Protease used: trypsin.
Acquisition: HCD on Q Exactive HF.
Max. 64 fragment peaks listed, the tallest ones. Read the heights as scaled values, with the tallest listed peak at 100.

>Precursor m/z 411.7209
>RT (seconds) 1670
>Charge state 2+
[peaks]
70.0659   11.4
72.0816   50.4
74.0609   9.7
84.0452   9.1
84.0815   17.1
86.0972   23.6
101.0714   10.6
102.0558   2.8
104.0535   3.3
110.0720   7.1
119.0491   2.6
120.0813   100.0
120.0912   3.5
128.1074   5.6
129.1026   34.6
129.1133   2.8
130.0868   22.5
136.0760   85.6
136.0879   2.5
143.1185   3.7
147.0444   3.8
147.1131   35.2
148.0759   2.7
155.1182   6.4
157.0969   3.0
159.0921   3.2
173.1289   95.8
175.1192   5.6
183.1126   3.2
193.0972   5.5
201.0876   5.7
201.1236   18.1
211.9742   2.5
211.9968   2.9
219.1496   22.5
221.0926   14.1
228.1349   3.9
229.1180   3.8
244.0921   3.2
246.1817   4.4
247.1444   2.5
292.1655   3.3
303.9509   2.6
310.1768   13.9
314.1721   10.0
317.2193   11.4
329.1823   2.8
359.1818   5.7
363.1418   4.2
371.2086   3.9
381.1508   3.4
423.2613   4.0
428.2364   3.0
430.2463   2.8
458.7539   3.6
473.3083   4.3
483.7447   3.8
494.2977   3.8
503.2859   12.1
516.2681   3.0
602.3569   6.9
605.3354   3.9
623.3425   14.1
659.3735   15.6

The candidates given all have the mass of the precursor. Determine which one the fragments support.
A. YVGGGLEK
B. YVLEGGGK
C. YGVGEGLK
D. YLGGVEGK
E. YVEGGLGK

Option: C; peptide: YGVGEGLK.

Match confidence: very strong, 99%
Peaks accounted for:
ion	m/z
y1	147.1131
y3	317.2193
y5	503.2859
y6	602.3569
y7	659.3735
b2	221.0926
y1-H2O	129.1026
y1-NH3	130.0868
a2	193.0972
a3	292.1655
GEG internal	244.0921
immonium V	72.0816
immonium E-H2O	84.0452
immonium K-NH3	84.0815
immonium L/I	86.0972
immonium E	102.0558
immonium Y	136.0760